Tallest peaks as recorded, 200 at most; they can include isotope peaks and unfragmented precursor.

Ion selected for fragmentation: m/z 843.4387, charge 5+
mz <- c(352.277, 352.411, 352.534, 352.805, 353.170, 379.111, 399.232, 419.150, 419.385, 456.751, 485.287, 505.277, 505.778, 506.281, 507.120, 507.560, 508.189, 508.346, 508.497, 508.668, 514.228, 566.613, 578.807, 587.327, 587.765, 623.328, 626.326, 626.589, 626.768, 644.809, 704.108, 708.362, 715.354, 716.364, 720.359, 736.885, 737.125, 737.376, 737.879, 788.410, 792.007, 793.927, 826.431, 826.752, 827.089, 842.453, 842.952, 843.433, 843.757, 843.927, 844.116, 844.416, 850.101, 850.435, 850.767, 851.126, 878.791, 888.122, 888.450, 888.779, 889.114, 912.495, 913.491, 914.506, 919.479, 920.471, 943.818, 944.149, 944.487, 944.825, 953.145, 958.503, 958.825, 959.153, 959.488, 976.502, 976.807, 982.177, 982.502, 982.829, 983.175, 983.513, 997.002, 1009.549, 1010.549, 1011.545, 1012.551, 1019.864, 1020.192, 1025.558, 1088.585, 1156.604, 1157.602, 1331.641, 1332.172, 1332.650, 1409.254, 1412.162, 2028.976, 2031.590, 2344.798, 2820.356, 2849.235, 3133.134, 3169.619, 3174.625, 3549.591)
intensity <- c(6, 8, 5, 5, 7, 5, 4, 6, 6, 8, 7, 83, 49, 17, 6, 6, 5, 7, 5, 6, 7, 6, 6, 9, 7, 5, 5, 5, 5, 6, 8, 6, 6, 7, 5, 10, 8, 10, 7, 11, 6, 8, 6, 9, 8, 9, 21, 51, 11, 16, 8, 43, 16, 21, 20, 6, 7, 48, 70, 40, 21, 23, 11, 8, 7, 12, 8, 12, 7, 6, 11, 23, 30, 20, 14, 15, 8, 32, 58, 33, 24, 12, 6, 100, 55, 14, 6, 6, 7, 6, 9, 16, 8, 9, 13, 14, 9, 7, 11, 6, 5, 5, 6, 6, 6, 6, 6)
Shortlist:
1) DHRDNLEFFLAGIGRLHLSGIDANPNALFPPVEFPAPR: high, 90%
Chemical formula: C193H290N54O53
Bonds covered: 13 of 37
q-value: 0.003
From protein: Fatty acid synthase (FASN, P49327)
Location: 788-825
Taxon: Homo sapiens
Precursor neutral mass: 4212.157 Da
Residues whose order the peaks leave open: D1-F8, L10-D22, P31-V32, F34-R38
Annotated peaks: 1009.549 = y9, 505.277 = y9++, 888.450 = b24+++ M+1, 1010.549 = y9 M+1, 505.778 = y9++ M+1, 888.122 = b24+++, 888.779 = b24+++ M+2, 982.177 = b27+++, 912.495 = y8, 958.503 = b26+++, 889.114 = b24+++ M+3, 850.435 = b23+++ M+1, 850.767 = b23+++ M+2, 506.281 = y9++ M+2, 1156.604 = y10, 850.101 = b23+++, 1011.545 = y9 M+2, 920.471 = b25+++, 913.491 = y8 M+1, 587.327 = y5, 1157.602 = y10 M+1, 456.751 = y8++, 514.228 = b8++, 919.479 = b16-NH3++, 1020.192 = b28+++ M+1, 587.765 = b9++, 716.364 = y6, 1019.864 = b28+++, 1012.551 = y9 M+3, 578.807 = y10++, 826.431 = b22+++

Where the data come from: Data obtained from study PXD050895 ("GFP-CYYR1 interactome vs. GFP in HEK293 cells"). The material is from Homo sapiens. Digestion of the proteins employed trypsin. Acquisition: HCD on Q Exactive HF-X.